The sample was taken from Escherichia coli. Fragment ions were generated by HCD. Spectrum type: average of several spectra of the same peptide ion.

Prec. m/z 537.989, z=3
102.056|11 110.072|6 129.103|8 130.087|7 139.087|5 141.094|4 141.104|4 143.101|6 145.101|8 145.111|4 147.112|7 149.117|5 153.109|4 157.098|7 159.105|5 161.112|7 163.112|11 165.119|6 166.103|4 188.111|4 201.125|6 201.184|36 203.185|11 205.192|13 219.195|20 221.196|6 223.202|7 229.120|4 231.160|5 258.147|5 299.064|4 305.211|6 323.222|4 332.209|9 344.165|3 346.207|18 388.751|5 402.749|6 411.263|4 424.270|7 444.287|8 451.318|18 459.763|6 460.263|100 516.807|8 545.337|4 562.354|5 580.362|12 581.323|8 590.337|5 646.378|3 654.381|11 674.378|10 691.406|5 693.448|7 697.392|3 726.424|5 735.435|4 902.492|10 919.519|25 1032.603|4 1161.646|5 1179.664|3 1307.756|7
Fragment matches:
460.263  b5(2+)
919.519  b5
451.318  y1
346.207  b3(2+)
580.362  y2
102.056  immonium E
674.378  b3-NH3
902.492  b5-NH3
516.807  b6(2+)
581.323  b7(2+)
693.448  y3
201.125  internal-LD-CO
402.749  b4(2+)
305.211  tag ion
691.406  b3
562.354  y2-H2O
231.160  b1(2+)
1161.646  b7
1032.603  b6
545.337  b2-NH3
229.120  internal-LD
Peptide: (itraq8)-RTELDIEK(itraq8)
Conf.: 99%
Formula: C56[13C]14H122N18[15N]2O22; Share of listed intensity explained: 48%; Bond coverage: 6 of 7; Source protein: Protein GrpE (grpE, P09372); Protein's organism: Escherichia coli